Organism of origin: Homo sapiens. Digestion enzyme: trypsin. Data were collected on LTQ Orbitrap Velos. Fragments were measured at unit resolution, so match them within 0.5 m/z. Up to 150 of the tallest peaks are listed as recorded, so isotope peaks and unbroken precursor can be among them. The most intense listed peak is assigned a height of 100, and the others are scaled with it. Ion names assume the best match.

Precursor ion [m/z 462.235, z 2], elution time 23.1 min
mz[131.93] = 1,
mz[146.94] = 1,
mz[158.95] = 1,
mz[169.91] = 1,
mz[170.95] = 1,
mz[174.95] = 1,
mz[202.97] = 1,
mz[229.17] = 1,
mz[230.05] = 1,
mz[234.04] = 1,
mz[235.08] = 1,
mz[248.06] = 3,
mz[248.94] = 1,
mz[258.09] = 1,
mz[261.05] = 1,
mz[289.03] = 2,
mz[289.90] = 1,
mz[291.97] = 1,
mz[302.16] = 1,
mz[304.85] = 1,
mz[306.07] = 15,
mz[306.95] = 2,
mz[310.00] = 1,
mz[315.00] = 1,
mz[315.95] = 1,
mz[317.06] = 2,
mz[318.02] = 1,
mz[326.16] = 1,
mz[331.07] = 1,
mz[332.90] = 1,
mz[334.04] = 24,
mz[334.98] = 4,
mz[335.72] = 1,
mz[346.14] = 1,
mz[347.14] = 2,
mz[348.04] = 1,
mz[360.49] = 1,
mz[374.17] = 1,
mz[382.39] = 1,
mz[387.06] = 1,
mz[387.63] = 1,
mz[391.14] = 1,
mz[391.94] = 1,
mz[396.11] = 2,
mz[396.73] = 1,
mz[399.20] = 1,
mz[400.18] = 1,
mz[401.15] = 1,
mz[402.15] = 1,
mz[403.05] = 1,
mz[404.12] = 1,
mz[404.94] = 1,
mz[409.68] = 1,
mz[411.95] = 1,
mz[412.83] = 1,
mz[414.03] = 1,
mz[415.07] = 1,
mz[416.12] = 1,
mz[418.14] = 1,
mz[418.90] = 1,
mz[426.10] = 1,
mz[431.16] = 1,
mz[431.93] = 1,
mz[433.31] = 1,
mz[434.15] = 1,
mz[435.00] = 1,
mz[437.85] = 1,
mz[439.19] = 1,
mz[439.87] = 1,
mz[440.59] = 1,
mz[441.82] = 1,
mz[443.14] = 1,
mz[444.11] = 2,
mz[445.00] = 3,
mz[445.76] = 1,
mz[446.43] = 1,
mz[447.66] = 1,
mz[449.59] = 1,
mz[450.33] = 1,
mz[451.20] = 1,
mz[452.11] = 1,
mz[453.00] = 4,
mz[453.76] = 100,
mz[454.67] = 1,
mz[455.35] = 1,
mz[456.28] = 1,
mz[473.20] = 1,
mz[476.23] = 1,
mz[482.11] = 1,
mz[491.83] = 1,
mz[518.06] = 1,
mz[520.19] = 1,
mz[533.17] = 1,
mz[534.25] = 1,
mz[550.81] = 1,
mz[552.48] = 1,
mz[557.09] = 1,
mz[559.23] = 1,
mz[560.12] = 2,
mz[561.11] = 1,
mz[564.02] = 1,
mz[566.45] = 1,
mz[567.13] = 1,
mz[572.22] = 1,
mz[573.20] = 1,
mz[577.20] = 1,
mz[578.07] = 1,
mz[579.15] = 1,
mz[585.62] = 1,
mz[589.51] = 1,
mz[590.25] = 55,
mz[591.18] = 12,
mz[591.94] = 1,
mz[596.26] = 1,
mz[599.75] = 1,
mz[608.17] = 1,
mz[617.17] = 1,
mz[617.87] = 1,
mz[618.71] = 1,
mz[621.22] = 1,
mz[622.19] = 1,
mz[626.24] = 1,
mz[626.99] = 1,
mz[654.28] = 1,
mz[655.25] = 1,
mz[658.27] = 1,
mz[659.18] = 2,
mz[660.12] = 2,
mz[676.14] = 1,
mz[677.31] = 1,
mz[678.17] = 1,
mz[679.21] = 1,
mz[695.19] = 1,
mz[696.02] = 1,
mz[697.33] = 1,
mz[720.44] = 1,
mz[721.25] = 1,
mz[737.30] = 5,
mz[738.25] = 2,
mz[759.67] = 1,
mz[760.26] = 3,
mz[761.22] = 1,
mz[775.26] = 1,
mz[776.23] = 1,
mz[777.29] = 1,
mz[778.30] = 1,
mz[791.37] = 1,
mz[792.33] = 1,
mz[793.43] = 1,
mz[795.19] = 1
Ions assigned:
ion	m/z
y2	248.06
y5	590.25
y6	737.30
b3	334.04
b5 2+	289.03
b6-NH3	659.18
b7-NH3	760.26
a3	306.07
y5 isotope	591.18
y6 isotope	738.25
b7-NH3 isotope	761.22
Proposed sequence: DAM(ox)RSVTK
Match confidence: likely
Could also be: DAFAQLMK, unlikely
The fragments do not clearly separate these candidates.
Neutral mass: 922.455 Da